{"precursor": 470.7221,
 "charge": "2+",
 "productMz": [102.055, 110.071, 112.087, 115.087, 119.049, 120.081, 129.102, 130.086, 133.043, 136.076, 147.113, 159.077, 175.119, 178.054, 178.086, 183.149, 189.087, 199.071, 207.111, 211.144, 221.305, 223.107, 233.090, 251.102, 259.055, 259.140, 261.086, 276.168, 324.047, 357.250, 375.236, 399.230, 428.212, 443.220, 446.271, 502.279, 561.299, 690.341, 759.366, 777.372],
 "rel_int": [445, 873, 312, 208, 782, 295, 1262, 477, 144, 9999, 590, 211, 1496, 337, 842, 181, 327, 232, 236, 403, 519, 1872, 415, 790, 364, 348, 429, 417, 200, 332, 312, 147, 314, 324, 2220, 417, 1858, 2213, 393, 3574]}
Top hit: YSEDAVTR
Estimated probability: 99%
Theoretical neutral mass: 939.4298 Da
Mass error: -0.1 ppm
Matched intensity: 72%
Backbone bonds with an ion: 7 of 7
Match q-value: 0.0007
Observed mass: 939.430 Da
Matched peaks:
- y1, 175.119
- y2, 276.168
- y3, 375.236
- y4, 446.271
- y5, 561.299
- y6, 690.341
- y7, 777.372
- b2, 251.102
- y2-NH3, 259.140
- y7-H2O, 759.366
- b2-H2O, 233.090
- a2, 223.107
- immonium E, 102.055
- immonium R-NH3, 112.087
- immonium Y, 136.076

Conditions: Cleavage enzyme: trypsin. Data acquired on Orbitrap Fusion. Multiply charged fragments may be listed at their singly charged m/z, since the data were charge-deconvoluted.